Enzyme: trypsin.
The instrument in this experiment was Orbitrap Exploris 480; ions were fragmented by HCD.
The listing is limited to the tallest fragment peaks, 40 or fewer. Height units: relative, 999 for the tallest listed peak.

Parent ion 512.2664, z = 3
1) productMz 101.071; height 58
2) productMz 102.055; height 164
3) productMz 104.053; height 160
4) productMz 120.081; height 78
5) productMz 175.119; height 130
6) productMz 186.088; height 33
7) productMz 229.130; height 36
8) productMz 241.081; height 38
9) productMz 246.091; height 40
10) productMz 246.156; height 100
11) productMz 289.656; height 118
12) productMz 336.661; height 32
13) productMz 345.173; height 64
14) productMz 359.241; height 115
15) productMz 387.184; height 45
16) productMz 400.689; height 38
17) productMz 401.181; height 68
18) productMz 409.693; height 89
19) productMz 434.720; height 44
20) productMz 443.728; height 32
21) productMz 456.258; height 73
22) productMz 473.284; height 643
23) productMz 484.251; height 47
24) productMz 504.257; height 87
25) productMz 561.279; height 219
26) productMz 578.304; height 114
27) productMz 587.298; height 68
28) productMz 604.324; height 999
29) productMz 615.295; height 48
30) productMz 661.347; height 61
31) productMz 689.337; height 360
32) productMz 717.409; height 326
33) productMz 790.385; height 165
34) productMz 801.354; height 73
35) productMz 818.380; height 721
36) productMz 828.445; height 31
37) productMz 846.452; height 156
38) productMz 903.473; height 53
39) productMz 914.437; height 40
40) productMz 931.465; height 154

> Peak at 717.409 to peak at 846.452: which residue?
The spacing comes out at 129.043. That corresponds to glutamate (E), residue mass 129.043.

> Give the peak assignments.
175.119 y1 +R
246.156 y2 +A
359.241 y3 +L
473.284 y4 +N
604.324 y5 +M
717.409 y6 +L
846.452 y7 +E
504.257 b4
561.279 b5 +G
689.337 b6 +Q
345.173 b6^2
818.380 b7 +E
409.693 b7^2
931.465 b8 +L
229.130 y2-17
456.258 y4-17
587.298 y5-17
828.445 y7-18
336.661 b6-17^2
801.354 b7-17
400.689 b7-18^2
401.181 b7-17^2
914.437 b8-17
661.347 a6
790.385 a7
903.473 a8
186.088 int(GQ)
246.091 int(MN)
101.071 imm Q
102.055 imm E
104.053 imm M
120.081 imm F

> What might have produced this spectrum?
FREAGQELMNLAR
Probability correct: 99%

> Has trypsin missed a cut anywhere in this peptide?
Missed sites: 1, after R2.

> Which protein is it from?
Methionine--tRNA ligase (metG, F0RBD4, Cellulophaga lytica), residues 449 to 461.

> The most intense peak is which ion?
mz=604.324; ion=y5; description=the last 5 residues (MNLAR), charge 1+

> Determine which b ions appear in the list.
b4, b5, b6, b7 and b8.